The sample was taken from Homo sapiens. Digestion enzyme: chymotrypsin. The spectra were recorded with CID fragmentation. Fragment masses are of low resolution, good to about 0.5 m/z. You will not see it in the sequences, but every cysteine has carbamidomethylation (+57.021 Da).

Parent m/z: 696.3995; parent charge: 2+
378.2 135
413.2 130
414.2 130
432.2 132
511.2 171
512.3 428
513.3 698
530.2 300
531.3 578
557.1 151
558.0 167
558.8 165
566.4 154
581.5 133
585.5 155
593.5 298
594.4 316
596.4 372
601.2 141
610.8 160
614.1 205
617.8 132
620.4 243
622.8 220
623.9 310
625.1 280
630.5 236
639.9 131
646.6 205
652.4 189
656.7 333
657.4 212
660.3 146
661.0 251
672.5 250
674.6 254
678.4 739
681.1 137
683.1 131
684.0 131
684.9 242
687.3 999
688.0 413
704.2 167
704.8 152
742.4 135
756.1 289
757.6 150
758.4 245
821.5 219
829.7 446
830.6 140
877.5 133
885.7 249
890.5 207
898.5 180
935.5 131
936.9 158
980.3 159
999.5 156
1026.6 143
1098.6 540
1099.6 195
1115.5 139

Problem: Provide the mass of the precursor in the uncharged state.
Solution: 1390.784 Da, which is the difference m/z − 1.00728 multiplied by 2.

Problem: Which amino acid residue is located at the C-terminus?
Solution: Phenylalanine, written F.

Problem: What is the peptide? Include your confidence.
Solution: TVGSVAKVEQVKF
Est. probability: 95%

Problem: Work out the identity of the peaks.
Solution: y11^2+ = 596.4; parent-H2O^2+ = 687.3; b8 = 742.4; y7 = 877.5; b10 = 999.5; b11 = 1098.6; b11 13C = 1099.6

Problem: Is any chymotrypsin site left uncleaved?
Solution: Zero.